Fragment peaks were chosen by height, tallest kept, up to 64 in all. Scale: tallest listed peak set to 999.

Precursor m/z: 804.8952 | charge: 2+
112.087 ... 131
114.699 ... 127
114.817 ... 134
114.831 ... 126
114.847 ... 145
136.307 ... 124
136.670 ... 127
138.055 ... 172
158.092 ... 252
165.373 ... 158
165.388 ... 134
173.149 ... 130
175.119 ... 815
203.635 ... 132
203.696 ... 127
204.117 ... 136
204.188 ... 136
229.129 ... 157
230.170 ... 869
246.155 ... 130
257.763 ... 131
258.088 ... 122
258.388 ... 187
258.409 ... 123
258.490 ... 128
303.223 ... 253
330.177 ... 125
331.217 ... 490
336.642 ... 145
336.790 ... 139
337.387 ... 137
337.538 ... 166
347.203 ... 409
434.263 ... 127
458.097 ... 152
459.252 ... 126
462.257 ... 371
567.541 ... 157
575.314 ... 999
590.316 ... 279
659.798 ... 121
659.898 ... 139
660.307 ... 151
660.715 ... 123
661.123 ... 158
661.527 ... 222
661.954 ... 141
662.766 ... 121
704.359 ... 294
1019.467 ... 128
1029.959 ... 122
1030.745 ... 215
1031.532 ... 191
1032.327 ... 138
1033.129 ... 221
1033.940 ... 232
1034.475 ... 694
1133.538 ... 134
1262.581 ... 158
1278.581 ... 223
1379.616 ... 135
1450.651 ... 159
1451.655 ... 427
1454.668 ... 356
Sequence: [TMT6plex]-TMQNTNDVETAR
Est. probability: 0.99
Mods: a TMT 6/10/11-plex tag on the N-terminus | Calculated monoisotopic mass: 1607.7776 Da | Matched intensity: 50% | Protein match: Catenin beta-1 (Ctnnb1, Q02248) | Neutral mass: 1607.776 Da | Residues whose order the peaks leave open: T5-D7
Peak labels: 175.12: y1, 246.16: y2, 347.20: y3, 575.31: y5, 1019.47: y9, 1278.58: y11, 331.22: b1, 462.26: b2, 590.32: b3, 704.36: b4, 1034.48: b7, 1133.54: b8, 1262.58: b9, 158.09: y1-NH3, 229.13: y2-NH3, 330.18: y3-NH3, 303.22: a1, 434.26: a2, 112.09: immonium R-NH3, 230.17: tag ion

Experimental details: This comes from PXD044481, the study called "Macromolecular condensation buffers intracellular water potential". Sample from Mus musculus. Experimental condition: material: primary lung fibroblasts; tmt channels: control, hypoosmotic, hyperosmotic, low temperature, high temperature (duplicates) mixed in one run. The protease here was trypsin. Spectra were acquired by HCD fragmentation; the instrument was Q Exactive.